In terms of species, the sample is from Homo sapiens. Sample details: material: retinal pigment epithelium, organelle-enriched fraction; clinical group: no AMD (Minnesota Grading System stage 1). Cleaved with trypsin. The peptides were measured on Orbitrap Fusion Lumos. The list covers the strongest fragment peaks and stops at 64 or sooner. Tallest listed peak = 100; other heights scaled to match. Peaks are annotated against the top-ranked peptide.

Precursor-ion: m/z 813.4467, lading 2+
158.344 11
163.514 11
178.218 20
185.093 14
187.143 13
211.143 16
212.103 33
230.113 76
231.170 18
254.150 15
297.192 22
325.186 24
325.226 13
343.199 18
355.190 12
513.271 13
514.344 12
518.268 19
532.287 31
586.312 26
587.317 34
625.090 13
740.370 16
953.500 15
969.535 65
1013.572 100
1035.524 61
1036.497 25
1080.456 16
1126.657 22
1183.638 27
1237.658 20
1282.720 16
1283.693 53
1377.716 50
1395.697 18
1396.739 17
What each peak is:
- b3-H2O+, 212.10
- b3+, 230.11
- y2+, 231.17
- b4-H2O+, 325.19
- b4+, 343.20
- b7+, 740.37
- b12+, 1237.66
- y12+, 1283.69
- b14-H2O+, 1377.72
First choice: GATIPYHPSLSLGTVL - 0.90
Mods: none
Precursor mass error: -2.2 ppm
Share of listed intensity explained: 31%
Cleavages seen: 5 of 15
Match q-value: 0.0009
Measured neutral mass: 1624.879 Da
Residues the ladder does not order: G1-T3, P5-H7, P8-L12, G13-T14, V15-L16